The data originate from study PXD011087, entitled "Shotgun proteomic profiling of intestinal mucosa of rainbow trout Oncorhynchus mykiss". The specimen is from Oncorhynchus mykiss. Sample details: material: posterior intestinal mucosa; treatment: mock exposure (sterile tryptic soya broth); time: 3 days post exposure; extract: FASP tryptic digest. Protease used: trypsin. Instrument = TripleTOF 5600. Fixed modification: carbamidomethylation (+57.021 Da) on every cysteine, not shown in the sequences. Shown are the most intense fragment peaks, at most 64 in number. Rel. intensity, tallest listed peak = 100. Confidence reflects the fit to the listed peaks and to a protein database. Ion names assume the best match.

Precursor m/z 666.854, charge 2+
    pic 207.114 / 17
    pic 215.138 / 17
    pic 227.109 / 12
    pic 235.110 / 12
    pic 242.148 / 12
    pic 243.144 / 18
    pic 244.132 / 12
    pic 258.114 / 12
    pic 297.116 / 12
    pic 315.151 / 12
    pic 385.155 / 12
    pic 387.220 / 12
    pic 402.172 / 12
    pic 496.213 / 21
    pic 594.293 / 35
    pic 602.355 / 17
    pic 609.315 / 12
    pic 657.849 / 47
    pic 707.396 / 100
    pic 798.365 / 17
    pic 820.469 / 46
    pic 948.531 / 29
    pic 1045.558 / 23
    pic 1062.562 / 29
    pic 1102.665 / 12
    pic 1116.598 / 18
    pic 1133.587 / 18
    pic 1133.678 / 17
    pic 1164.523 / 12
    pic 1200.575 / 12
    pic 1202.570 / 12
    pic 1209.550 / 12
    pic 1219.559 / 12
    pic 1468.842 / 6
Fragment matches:
y5	594.293
y6 +L	707.396
y7 +I	820.469
y8 +Q	948.531
y9 +N	1062.562
y10 +A	1133.587
y9-NH3	1045.558
y10-NH3	1116.598
b5-NH3	496.213
a3	243.144
precursor-H2O++	657.849
internal QI	242.148
Potential peptides:
#1 QAANQILNTGFR	99%
Chemical formula: C57H93N19O18; Calculated monoisotopic mass: 1331.6946 Da; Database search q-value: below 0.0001; Observed mass: 1331.693 Da; Order taken from the database: Q1-A2, N8-R12